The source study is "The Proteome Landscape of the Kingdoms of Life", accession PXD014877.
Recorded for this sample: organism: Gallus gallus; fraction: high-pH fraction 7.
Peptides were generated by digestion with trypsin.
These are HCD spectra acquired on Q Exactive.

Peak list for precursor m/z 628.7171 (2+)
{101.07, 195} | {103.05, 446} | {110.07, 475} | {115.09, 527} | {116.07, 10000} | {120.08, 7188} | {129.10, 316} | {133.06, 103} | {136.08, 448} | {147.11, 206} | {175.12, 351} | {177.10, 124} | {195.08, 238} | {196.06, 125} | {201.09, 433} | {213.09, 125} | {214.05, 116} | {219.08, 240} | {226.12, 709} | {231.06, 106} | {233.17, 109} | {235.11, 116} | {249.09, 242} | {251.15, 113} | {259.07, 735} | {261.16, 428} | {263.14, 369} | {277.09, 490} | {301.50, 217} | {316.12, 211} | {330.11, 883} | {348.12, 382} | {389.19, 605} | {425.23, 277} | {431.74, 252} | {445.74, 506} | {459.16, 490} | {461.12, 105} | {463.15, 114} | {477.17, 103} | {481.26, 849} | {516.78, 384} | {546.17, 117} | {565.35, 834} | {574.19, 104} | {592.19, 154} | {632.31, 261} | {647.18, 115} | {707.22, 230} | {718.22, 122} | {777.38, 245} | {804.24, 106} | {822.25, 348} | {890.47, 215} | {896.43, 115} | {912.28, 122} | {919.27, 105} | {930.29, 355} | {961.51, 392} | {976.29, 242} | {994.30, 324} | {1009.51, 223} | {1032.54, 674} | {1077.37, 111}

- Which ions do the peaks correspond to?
  116.07 = y_1 +P, 263.14 = y_2 +F, 277.09 = b_2 +EM(ox), 348.12 = b_3 +A, 477.17 = b_4 +E, 592.19 = b_5 +D, 707.22 = b_6 +D, 822.25 = b_7 +D, 994.30 = b_9 +DG, 213.09 = b_2-CH4SO, 259.07 = b_2-H2O, 330.11 = b_3-H2O, 459.16 = b_4-H2O, 574.19 = b_5-H2O, 804.24 = b_7-H2O, 919.27 = b_8-H2O, 976.29 = b_9-H2O, 1077.37 = b_10-CH4SO, 249.09 = a_2, 201.09 = internal AE, 219.08 = internal M(ox)A, 231.06 = internal DD, 316.12 = internal AED, 461.12 = internal DDDD, 463.15 = internal M(ox)AED, 120.08 = F immonium

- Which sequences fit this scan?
  #1 EM(ox)AEDDDDGFP, confident

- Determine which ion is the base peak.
  You are looking at y_1 at m/z 116.07, which corresponds to the last residue (P), charge 1+.

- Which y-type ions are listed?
  y1 and y2.